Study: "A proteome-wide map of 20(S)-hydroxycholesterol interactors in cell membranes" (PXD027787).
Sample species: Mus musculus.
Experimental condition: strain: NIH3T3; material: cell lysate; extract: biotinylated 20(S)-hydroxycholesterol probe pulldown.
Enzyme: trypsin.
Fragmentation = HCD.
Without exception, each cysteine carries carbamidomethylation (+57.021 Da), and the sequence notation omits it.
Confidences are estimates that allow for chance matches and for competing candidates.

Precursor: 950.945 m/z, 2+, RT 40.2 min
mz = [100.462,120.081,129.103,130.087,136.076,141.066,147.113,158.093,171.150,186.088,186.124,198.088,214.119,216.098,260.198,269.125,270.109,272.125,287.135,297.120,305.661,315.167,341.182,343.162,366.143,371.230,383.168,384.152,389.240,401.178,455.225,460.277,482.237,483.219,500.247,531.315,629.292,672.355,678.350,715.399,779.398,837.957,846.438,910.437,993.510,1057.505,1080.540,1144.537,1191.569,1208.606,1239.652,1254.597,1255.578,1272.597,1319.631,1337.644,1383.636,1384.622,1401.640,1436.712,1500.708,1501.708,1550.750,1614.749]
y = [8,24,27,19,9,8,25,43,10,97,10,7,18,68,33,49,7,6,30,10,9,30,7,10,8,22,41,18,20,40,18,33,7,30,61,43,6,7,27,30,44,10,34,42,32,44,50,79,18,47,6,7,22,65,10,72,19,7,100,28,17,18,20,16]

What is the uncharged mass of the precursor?
1899.875 Da [(m/z − 1.00728) × 2].

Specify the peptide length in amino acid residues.
17 residues in total.

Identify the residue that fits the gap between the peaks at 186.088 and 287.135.
The separation is 101.047, consistent with threonine (T) at residue mass 101.048.

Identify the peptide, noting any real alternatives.
NATNVEQSFMTM[+15.9949]AAEIK (confidence 99%)

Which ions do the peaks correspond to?
120.081: imm. F, 129.103: y1-H2O, 130.087: y1-NH3, 147.113: y1, 158.093: a2, 186.088: b2, 186.124: int. NV-CO, 198.088: int. TN-H2O, 214.119: int. NV, 216.098: int. TN, 260.198: y2, 269.125: b3-H2O, 270.109: b3-NH3, 272.125: int. AAE, 287.135: b3, 315.167: int. TNV, 343.162: int. NVE, 371.230: y3-H2O, 383.168: b4-H2O, 384.152: b4-NH3, 389.240: y3, 401.178: b4, 460.277: y4, 482.237: b5-H2O, 483.219: b5-NH3, 500.247: b5, 531.315: y5, 629.292: b6, 678.350: y6, 715.399: y7-CH4SO, 779.398: y7, 846.438: y8-CH4SO, 910.437: y8, 993.510: y9-CH4SO, 1057.505: y9, 1080.540: y10-CH4SO, 1144.537: y10, 1208.606: y11-CH4SO, 1254.597: y11-H2O, 1255.578: y11-NH3, 1272.597: y11, 1337.644: y12-CH4SO, 1383.636: y12-H2O, 1384.622: y12-NH3, 1401.640: y12, 1436.712: y13-CH4SO, 1500.708: y13, 1501.708: y13 iso1, 1550.750: y14-CH4SO, 1614.749: y14

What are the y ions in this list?
y1, y2, y3, y4, y5, y6, y7, y8, y9, y10, y11, y12, y13 and y14.

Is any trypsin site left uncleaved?
There are none.

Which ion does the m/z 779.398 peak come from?
The signal at m/z 779.398 corresponds to y7, namely the last 7 residues (TMAAEIK), charge 1+.